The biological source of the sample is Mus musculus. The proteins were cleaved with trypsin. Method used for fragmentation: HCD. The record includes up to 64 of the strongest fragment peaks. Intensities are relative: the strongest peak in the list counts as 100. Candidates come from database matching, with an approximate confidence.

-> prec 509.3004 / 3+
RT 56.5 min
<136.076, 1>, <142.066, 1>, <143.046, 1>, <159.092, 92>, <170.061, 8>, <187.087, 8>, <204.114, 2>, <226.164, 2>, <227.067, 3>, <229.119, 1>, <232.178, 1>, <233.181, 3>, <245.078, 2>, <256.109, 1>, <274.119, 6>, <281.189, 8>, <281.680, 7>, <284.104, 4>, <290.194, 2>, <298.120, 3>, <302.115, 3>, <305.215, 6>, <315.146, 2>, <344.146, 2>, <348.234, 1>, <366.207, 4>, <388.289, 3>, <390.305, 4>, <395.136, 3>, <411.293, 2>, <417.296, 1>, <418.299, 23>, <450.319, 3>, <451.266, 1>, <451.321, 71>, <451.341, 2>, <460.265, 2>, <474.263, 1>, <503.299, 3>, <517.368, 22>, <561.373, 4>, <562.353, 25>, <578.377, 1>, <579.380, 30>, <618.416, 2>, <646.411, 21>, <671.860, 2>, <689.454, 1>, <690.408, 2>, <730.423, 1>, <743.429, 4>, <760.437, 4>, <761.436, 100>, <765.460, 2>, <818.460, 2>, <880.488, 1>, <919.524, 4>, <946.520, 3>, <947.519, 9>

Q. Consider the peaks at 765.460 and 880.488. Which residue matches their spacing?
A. The two peaks differ by 115.028; this matches aspartate (D), residue mass 115.027.

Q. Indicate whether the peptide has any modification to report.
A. Yes. The peptide carries the following: a TMTpro tag on the N-terminus and a TMTpro tag on K7.

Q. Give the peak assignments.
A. 451.321 = y1 +K[TMTpro]; 226.164 = y1^2; 579.380 = y2 +Q; 290.194 = y2^2; 765.460 = y3 +W; 880.488 = y4 +D; 418.299 = b1 +[TMTpro]-I; 517.368 = b2 +V; 646.411 = b3 +E; 761.436 = b4 +D; 947.519 = b5 +W; 561.373 = y2-H2O; 562.353 = y2-NH3; 281.680 = y2-NH3^2; 743.429 = b4-H2O; 390.305 = a1; 618.416 = a3; 919.524 = a5; 503.299 = precursor-H2O^3; 227.067 = internal ED-H2O; 229.119 = internal VE; 245.078 = internal ED; 274.119 = internal DW-CO; 302.115 = internal DW; 315.146 = internal WQ; 344.146 = internal VED; 159.092 = imm W; 305.215 = whole tag

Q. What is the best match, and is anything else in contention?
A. [TMTpro]-IVEDWQK[TMTpro]
Confidence: high, 99%